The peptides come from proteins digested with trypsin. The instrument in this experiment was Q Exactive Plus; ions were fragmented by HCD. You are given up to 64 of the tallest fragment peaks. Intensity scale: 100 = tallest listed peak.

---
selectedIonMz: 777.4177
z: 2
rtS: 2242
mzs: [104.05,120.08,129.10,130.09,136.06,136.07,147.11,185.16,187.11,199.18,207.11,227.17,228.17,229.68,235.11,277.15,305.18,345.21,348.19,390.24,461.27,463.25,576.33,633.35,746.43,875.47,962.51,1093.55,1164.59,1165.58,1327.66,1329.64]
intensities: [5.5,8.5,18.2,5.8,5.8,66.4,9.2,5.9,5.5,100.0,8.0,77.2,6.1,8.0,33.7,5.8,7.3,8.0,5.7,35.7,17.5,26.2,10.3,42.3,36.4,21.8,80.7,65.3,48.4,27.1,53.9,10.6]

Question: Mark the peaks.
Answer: 147.11 -> y1, 305.18 -> y3, 463.25 -> y5, 576.33 -> y6, 633.35 -> y7, 746.43 -> y8, 875.47 -> y9, 962.51 -> y10, 1093.55 -> y11, 1164.59 -> y12, 1327.66 -> y13, 227.17 -> b2, 390.24 -> b3, 461.27 -> b4, 129.10 -> y1-18, 130.09 -> y1-17, 199.18 -> a2, 207.11 -> int. YA-28, 235.11 -> int. YA, 277.15 -> int. IY, 348.19 -> int. IYA, 104.05 -> imm M, 136.07 -> imm Y

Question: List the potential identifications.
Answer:
  IIYAMSELGLSASAK (very high)